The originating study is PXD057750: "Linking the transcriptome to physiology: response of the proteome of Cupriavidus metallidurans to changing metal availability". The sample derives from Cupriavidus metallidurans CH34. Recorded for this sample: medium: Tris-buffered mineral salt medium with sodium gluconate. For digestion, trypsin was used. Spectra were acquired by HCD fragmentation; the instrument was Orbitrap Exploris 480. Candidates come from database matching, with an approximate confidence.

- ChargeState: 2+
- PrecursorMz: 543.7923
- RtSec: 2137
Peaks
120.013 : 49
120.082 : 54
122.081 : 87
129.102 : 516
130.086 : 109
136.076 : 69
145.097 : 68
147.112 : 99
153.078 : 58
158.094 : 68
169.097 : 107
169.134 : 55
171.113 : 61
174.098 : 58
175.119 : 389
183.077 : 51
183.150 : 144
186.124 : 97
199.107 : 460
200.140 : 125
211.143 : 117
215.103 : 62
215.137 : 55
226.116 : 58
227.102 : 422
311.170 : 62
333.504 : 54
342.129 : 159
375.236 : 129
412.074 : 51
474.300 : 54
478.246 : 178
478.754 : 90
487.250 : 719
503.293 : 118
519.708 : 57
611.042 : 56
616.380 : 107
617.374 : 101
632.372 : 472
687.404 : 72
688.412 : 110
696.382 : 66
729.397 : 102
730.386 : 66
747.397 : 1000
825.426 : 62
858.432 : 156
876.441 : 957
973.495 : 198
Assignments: {"175.119": "y1", "375.236": "y3", "474.300": "y4", "632.372": "y6", "747.397": "y7", "876.441": "y8", "973.495": "y9", "487.250": "y9(2+)", "211.143": "b2", "158.094": "y1-17", "858.432": "y8-18", "478.246": "y9-18(2+)", "183.150": "a2", "199.107": "int PE-28", "227.102": "int PE", "342.129": "int PEN[Deamidated]"}
Top candidate: IPEN[Deamidated]GTVTVR (secure)
Modified residues: deamidation on N4 | Calculated monoisotopic mass: 1085.5717 Da | Error: -1.5 ppm | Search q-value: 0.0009 | Measured neutral mass: 1085.570 Da